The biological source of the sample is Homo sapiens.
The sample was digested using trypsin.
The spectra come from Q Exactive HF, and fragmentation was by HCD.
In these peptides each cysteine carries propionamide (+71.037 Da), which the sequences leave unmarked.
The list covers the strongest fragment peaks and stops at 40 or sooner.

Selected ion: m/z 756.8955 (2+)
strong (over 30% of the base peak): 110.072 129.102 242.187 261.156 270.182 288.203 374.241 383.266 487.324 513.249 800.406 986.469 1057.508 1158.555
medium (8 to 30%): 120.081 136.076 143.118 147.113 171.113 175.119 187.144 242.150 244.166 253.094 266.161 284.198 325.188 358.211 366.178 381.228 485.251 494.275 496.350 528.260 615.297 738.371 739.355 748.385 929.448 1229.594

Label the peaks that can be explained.
175.119,y1 +R
288.203,y2 +I
800.406,y6
929.448,y7 +E
986.469,y8 +G
1057.508,y9 +A
1158.555,y10 +T
1229.594,y11 +A
615.297,y11^2+
171.113,b2 +IG
284.198,b3 +L
143.118,a2
748.385,p-NH3^2+
242.150,internal GLA
253.094,internal HD
366.178,internal HDI
110.072,imm. H
136.076,imm. Y

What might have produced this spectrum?
IGLATAGEPYHDIR
Estimated confidence: 99%
Runners-up: none close

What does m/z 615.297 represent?
The peak at m/z 615.297 comes from y11^2+, that is, the last 11 residues (ATAGEPYHDIR), charge 2+.